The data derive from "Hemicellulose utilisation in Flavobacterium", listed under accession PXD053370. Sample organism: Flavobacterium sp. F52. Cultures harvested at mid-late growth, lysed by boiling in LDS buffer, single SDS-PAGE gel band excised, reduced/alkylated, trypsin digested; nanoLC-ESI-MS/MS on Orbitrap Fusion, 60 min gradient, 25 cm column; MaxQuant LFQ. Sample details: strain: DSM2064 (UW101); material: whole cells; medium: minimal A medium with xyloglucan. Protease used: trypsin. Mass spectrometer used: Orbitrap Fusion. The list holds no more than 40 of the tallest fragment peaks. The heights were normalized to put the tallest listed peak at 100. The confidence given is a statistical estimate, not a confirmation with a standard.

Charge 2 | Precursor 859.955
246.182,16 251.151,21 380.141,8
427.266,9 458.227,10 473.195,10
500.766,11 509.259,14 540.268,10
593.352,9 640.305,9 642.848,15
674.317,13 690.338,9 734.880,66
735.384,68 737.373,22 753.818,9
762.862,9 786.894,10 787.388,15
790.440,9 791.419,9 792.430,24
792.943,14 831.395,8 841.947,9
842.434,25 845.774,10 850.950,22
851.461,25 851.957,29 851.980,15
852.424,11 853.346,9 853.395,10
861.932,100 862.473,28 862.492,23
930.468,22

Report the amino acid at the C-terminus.
Lysine, symbol K.

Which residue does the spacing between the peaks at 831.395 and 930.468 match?
The two peaks differ by 99.073; this matches valine (V), residue mass 99.068.

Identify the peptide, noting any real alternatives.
{"HLHDNTLVSILDDVK": 0.99}

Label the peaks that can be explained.
- y2, 246.182
- b2, 251.151
- y4-H2O, 458.227
- b9²⁺, 509.259
- y13²⁺, 734.880
- y13²⁺ isotope, 735.384
- b13²⁺, 737.373
- b14²⁺, 786.894
- y14²⁺, 791.419
- b7, 831.395
- parent-H2O²⁺, 850.950
- b8, 930.468

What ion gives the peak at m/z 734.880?
m/z 734.880 is labelled y13²⁺, which refers to the last 13 residues (HDNTLVSILDDVK), charge 2+.

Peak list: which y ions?
y2, y13 and y14.

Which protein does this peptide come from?
Phosphohexomutase (NU08_4374, A0A444VSL6, Flavobacterium anhuiense), residues 151 to 165; number of other genes with the same peptide: 2.